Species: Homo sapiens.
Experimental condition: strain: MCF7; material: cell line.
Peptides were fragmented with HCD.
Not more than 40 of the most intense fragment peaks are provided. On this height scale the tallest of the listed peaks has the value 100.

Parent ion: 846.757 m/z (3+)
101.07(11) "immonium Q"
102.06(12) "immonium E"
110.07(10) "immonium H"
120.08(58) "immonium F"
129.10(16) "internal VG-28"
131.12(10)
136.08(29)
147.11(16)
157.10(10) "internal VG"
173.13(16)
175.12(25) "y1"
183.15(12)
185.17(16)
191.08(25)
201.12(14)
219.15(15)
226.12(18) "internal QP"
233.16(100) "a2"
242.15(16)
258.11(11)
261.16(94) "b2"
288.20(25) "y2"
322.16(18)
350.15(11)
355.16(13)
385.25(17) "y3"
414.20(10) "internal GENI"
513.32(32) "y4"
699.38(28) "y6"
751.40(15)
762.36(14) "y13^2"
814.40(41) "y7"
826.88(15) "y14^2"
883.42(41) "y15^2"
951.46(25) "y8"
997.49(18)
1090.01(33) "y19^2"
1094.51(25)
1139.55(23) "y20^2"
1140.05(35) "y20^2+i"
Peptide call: IFVGENILEESENLHN(deam)ADQPLR (confidence 99%)
Chemical formula: C110H172N30O39
Calculated mass: 2537.2398 Da
Explained intensity: 71%
Backbone bonds with an ion: 12 of 21
Measured neutral mass: 2537.249 Da
Residues the ladder does not order: I1-F2, G4-I7, E10-L14, A17-D18